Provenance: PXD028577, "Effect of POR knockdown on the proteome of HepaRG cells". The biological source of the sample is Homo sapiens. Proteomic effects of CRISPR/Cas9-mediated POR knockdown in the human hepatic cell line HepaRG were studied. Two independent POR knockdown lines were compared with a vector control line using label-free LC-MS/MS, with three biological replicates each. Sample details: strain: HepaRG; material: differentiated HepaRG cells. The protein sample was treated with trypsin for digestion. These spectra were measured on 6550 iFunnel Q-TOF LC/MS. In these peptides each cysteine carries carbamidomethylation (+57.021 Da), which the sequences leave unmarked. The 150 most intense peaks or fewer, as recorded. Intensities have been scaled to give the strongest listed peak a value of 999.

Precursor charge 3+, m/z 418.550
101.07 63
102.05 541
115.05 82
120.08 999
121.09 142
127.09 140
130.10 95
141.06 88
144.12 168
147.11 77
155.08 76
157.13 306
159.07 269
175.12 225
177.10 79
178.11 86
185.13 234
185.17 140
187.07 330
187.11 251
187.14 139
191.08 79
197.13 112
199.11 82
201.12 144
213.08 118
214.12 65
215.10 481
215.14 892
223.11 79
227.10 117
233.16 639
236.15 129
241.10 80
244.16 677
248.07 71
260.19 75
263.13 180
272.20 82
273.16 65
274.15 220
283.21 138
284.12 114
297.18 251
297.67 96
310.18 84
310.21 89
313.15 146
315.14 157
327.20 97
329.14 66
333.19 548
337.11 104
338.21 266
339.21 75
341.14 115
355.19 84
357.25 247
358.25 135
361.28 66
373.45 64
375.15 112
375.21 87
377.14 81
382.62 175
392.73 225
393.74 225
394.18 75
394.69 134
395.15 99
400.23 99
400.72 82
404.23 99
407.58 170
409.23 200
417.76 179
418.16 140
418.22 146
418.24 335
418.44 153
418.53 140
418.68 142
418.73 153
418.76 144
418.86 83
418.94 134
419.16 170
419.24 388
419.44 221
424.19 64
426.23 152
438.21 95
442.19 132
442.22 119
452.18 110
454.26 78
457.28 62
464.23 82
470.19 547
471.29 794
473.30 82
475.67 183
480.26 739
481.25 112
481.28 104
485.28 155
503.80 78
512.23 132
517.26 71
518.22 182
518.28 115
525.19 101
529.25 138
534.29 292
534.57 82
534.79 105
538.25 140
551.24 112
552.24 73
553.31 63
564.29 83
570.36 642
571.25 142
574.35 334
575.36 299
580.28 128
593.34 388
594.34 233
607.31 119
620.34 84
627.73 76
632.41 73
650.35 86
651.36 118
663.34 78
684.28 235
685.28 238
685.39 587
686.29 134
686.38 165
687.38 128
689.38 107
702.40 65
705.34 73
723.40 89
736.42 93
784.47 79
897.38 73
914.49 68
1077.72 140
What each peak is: immonium E (102.05), y1+ (147.11), a2+ (159.07), b2+ (187.07), y4++ (236.15), y2+ (244.16), int EGP (284.12), int VNL (327.20), b4+ (341.14), y3+ (357.25), y7++ (392.73), b5-H2O+ (452.18), y4-NH3+ (454.26), b5+ (470.19), y4+ (471.29), y10++ (534.29), y10++ iso1 (534.79), b6-H2O+ (551.24), b6-H2O+ iso1 (552.24), y5+ (570.36), b7+ (684.28), y6+ (685.39), y7+ (784.47), b9+ (897.38)
ID: GEGPEVDVNLPK (almost certain, 99%)
PTMs: none; Chemical formula: C54H88N14O20; Theoretical neutral mass: 1252.6299 Da; Share of listed intensity explained: 25%; Cleavages seen: 9 of 11; Organism: Homo sapiens; Residues the ladder does not order: G1-E2, G3-P4